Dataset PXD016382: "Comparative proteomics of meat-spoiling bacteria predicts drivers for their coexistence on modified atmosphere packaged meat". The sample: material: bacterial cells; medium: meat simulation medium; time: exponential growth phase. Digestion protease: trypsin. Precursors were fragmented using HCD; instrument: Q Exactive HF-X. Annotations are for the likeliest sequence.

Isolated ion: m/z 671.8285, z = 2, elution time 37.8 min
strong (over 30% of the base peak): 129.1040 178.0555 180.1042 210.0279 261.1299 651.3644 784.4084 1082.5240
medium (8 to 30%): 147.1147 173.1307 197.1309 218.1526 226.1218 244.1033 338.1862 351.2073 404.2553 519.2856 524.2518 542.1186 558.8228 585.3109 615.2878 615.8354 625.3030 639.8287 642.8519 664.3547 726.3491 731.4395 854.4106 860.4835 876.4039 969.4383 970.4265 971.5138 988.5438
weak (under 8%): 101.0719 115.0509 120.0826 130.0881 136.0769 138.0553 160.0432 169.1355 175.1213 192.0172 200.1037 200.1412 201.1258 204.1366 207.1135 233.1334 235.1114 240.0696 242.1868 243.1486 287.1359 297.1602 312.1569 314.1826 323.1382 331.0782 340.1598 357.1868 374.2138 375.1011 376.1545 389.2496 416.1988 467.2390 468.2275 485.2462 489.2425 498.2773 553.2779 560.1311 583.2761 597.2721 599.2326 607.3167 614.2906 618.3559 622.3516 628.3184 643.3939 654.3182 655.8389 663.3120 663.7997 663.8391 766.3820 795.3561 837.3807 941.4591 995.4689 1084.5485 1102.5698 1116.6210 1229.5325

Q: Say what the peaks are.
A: y9 1082.5240, b2 261.1299, y8 969.4383, y7 854.4106, y6 726.3491, y5 625.3030, precursor-CH4SO²⁺ 639.8287, y2 338.1862, b2-CH4SO 197.1309, y10²⁺ 615.2878, y4 524.2518, y1 175.1213, b3 374.2138, a2 233.1334, y7-NH3 837.3807, b4 489.2425, imm. Y 136.0769, precursor-NH3²⁺ 663.3120, imm. Q 101.0719

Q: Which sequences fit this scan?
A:
- IM[Oxidation]LDQTTGEYR - 0.99

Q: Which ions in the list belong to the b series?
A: b2, b3 and b4.